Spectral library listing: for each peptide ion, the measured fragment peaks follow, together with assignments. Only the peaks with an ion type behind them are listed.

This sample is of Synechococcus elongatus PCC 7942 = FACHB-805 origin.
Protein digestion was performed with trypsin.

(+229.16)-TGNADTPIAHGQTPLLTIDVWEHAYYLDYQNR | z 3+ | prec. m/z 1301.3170
110.072 720 Imm-H
136.076 68 Imm-Y
175.119 165 y1
181.108 73 AH-CO internal
183.149 135 PI-CO internal
195.088 93 HG internal
209.103 150 AH internal
211.144 136 PI internal
230.170 252 intact tag
331.218 106 b1
425.276 66 TPLL internal
502.282 123 b3
545.325 62 a4
573.319 89 b4
580.284 999 y4
604.317 237 b10(2+)
632.828 329 b11(2+)
653.387 86 PLLTID internal
688.346 998 b5
695.311 134 y5
696.857 363 b12(2+)
738.376 388 b13-H2O(2+)
747.381 326 b13(2+)
761.401 77 a6
771.384 97 b6-H2O
789.394 554 b6
795.908 69 b14(2+)
808.394 158 y6
852.450 224 b15(2+)
886.442 74 b7
908.992 136 b16(2+)
950.509 191 b17-H2O(2+)
971.458 257 y7
971.537 198 a8
999.532 520 b8
1042.577 81 a9
1070.569 711 b9
1073.571 212 b19(2+)
1134.522 318 y8
1205.557 331 y9
1207.634 219 b10
1342.617 453 y10
1392.708 107 b12
1471.661 272 y11
1475.746 88 b13-H2O
1493.756 87 b13
1657.741 367 y12
1756.810 312 y13
1871.837 270 y14
1984.923 141 y15
2085.970 230 y16
2199.046 85 y17
2409.193 225 y19
Assignment confidence: 0.99

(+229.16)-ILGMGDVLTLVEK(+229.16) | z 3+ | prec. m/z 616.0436
187.144 124 LT-CO internal
197.129 85 LT-H2O internal
215.139 97 LT internal
230.170 370 intact tag
315.260 65 a1
343.255 132 b1
376.276 295 y1
456.338 115 b2
487.309 83 y2-H2O
505.319 566 y2
513.360 185 b3
604.387 447 y3
644.401 102 b4
701.422 71 b5
717.471 125 y4
816.450 999 b6
818.520 112 y5
887.521 41 a7
915.517 358 b7
1028.601 61 b8
1111.639 111 b9-H2O
Assignment confidence: 0.99

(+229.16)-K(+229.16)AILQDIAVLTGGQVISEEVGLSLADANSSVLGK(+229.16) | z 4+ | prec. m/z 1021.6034
159.077 45 TG internal
183.113 60 IS-H2O internal
186.088 51 GQ internal
201.124 88 IS internal
217.082 100 SE internal
230.171 287 intact tag
243.109 92 GGQ internal
259.093 59 EE internal
344.157 126 TGGQ internal
346.125 111 SEE internal
376.276 302 y1
433.298 627 y2
546.382 461 y3
555.357 122 b6-H2O(2+)
564.364 405 b6(2+)
620.906 287 b7(2+)
645.450 145 y4
656.425 883 b8(2+)
705.958 999 b9(2+)
732.482 191 y5
762.500 566 b10(2+)
771.549 55 b3
804.019 82 b11-H2O(2+)
813.024 298 b11(2+)
819.514 151 y6
832.532 55 b12-H2O(2+)
870.046 148 b13(2+)
933.558 234 y7
934.075 547 b14(2+)
983.609 323 b15(2+)
1004.595 183 y8
1040.151 133 b16(2+)
1083.667 48 b17(2+)
1119.622 266 y9
1127.720 89 b6
1190.659 316 y10
1212.713 54 b19(2+)
1240.804 82 b7
1303.744 125 y11
1311.842 130 b8
1390.777 171 y12
1410.910 176 b9
1523.994 113 b10
1560.882 114 y14
Assignment confidence: 0.90